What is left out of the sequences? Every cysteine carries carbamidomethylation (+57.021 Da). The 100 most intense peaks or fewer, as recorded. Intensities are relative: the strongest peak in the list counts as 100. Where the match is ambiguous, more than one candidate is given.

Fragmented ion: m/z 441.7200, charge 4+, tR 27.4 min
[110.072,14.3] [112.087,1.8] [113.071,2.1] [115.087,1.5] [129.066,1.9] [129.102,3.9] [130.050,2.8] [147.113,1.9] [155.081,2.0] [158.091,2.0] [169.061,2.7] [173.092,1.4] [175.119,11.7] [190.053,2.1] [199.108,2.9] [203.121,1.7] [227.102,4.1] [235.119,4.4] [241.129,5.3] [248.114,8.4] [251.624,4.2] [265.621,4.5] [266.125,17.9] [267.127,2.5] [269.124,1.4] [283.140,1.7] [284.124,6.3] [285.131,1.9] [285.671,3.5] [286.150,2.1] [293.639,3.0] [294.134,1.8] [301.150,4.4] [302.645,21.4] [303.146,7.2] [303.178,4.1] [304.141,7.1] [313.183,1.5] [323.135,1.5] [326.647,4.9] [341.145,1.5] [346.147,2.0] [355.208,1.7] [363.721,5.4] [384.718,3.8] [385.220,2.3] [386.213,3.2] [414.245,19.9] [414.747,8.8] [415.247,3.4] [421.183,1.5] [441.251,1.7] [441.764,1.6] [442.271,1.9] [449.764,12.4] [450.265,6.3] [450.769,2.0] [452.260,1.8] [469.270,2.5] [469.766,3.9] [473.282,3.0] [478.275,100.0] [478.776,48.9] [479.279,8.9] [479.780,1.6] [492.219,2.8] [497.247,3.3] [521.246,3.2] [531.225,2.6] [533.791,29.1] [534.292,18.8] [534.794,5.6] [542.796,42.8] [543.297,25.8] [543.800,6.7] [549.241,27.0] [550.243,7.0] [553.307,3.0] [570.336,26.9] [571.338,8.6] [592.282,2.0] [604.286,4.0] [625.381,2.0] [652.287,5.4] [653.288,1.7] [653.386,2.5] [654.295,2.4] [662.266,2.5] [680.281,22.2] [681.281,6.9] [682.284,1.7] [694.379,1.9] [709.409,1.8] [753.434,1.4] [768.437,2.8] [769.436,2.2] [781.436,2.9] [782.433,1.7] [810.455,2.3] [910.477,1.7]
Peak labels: 478.28 (y_9 2+), 478.78 (y_9 2+ isotope), 542.80 (y_10 2+), 533.79 (y_10-H2O 2+), 549.24 (b_6), 570.34 (y_5), 543.30 (y_10 2+ isotope), 680.28 (b_7), 414.25 (y_7 2+), 534.29 (y_10-H2O 2+ isotope), 266.13 (b_3), 110.07 (immonium H), 449.76 (y_8 2+), 175.12 (y_1), 479.28 (y_9 2+ 2nd isotope), 414.75 (y_7 2+ isotope), 571.34 (y_5 isotope), 248.11 (b_3-H2O), 550.24 (b_6 isotope), 681.28 (b_7 isotope), 543.80 (y_10 2+ 2nd isotope), 284.12 (internal PEG), 450.27 (y_8 2+ isotope), 534.79 (y_10-H2O 2+ 2nd isotope), 363.72 (y_6 2+), 652.29 (a_7), 235.12 (internal HP), 227.10 (internal PE), 303.18 (y_2), 469.77 (y_9-NH3 2+), 285.67 (y_5 2+), 415.25 (y_7 2+ 2nd isotope), 521.25 (a_6), 386.21 (internal GATR), 553.31 (y_5-NH3), 473.28 (y_4), 199.11 (internal PE-CO), 492.22 (b_5), 531.23 (b_6-H2O), 469.27 (y_9-H2O 2+), 662.27 (b_7-H2O), 267.13 (b_3 isotope), 810.46 (y_7-NH3), 286.15 (y_2-NH3), 155.08 (internal PG), 158.09 (y_1-NH3), 450.77 (y_8 2+ 2nd isotope), 129.07 (b_2), 112.09 (immonium R-NH3), 709.41 (y_6-NH3), 682.28 (b_7 2nd isotope), 653.29 (a_7 isotope), 355.21 (y_6-NH3 2+), 479.78 (y_9 2+ 3rd isotope), 421.18 (internal HPEG), 173.09 (internal AT)
Proposed sequence: GAHPEGMEGATRPGLQR
Reliability: firm, 99%
Other possibilities: none found
PTMs: none
Molecular formula: C72H118N26O24S
Calculated mass: 1762.8533 Da
Explained intensity: 81%
Backbone bonds with an ion: 13 of 16
Protein: S-geranylgeranyl-glutathione receptor P2RY8 (P2RY8, Q86VZ1)
Taxon: Homo sapiens
Stretches of unproven order: G1-A2, P4-E5, G14-L15

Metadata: The biological source of the sample is Homo sapiens. MS2 fragmentation method: HCD.